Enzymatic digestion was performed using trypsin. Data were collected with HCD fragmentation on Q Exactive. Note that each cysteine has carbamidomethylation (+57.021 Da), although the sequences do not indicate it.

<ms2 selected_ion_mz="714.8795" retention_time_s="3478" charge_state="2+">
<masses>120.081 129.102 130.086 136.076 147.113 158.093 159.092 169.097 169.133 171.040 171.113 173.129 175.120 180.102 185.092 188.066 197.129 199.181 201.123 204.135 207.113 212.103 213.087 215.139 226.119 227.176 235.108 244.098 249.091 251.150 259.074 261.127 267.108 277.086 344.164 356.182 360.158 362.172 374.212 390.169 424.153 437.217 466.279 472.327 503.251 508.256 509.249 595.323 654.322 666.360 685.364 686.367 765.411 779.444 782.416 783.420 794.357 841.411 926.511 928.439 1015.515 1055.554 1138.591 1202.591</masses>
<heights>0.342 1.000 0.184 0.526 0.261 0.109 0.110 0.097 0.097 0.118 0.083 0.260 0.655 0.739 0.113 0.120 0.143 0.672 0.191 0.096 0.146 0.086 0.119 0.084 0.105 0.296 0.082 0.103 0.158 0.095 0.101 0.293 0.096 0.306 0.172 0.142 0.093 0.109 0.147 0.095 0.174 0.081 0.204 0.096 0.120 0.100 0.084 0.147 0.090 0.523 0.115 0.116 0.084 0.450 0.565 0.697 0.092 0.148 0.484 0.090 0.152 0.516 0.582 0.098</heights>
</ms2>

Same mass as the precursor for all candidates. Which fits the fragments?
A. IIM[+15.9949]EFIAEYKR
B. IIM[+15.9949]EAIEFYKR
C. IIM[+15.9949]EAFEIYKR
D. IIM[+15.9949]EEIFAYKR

Answer: A

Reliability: confident
Annotated peaks: 120.081 Imm-F, 136.076 Imm-Y, 158.093 y1-NH3, 175.120 y1, 199.181 a2, 227.176 b2, 374.212 b3, 390.169 internal-IM[+15.9949]E, 424.153 internal-M[+15.9949]EF, 466.279 y3, 503.251 b4, 595.323 y4, 666.360 y5, 779.444 y6, 926.511 y7, 1055.554 y8, 1138.591 y9-CH4SO, 1202.591 y9